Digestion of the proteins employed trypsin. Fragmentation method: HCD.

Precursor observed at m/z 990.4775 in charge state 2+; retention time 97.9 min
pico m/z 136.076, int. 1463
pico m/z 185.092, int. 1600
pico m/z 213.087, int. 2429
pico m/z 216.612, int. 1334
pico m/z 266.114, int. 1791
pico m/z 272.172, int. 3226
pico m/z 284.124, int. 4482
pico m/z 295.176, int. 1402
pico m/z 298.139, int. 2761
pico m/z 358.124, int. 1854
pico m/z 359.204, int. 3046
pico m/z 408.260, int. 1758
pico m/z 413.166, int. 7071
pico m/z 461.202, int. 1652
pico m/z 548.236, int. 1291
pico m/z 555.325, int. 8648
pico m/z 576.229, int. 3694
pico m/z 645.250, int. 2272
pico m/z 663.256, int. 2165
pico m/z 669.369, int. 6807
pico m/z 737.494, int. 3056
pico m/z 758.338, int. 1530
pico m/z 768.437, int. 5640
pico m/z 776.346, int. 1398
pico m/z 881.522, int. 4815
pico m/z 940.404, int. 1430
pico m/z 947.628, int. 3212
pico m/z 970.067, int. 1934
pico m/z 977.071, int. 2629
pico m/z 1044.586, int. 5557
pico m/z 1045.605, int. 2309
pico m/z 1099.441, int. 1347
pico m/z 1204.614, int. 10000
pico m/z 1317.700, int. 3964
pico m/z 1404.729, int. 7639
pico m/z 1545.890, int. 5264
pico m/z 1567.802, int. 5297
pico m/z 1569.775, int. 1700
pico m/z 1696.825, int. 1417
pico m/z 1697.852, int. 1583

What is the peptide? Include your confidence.
- DPAEYSLC(cam)YIVNPVSPR (0.99)

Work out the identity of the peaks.
272.17: y2
359.20: y3
555.33: y5
669.37: y6
768.44: y7
881.52: y8
1044.59: y9
1204.61: y10
1317.70: y11
1404.73: y12
1567.80: y13
1696.83: y14
213.09: b2
284.12: b3
413.17: b4
576.23: b5
663.26: b6
776.35: b7
1099.44: b9
266.11: b3-18
645.25: b6-18
758.34: b7-18
185.09: a2
548.24: a5
298.14: internal PAE
461.20: internal PAEY
136.08: imm(Y)

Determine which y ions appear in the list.
y2, y3, y5, y6, y7, y8, y9, y10, y11, y12, y13 and y14.

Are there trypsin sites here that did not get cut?
No, none.